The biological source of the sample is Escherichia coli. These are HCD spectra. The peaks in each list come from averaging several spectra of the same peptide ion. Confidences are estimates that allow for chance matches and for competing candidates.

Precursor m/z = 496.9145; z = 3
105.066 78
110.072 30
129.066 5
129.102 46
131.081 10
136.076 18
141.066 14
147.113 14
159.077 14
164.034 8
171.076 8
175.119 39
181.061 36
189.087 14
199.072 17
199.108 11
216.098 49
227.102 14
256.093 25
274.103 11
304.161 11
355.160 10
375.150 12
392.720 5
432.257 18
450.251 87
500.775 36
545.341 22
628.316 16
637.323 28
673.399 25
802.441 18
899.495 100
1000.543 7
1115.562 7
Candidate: SQGTDTPEQLKER, probability 99%
Modifications: none
Calculated monoisotopic mass: 1487.7216 Da
Source protein: Phosphate acetyltransferase (pta, P0A9M8)
Position in protein: 139-151
Order not fixed by the main ion series: S1-Q2, G3-T4
Interpreted peaks: {"131.081": "int. GT-CO", "141.066": "int. GT-H2O", "159.077": "int. GT", "175.119": "y1", "199.072": "b2-NH3", "199.108": "int. TP", "216.098": "b2", "227.102": "int. PE", "256.093": "b3-NH3", "274.103": "int. GTD", "304.161": "y2", "355.160": "int. PEQ", "375.150": "int. GTDT", "392.720": "y6-H2O++", "432.257": "y3", "450.251": "y7++", "500.775": "y8++", "545.341": "y4", "628.316": "y11-H2O++", "637.323": "y11++", "673.399": "y5", "802.441": "y6", "899.495": "y7", "1000.543": "y8", "1115.562": "y9"}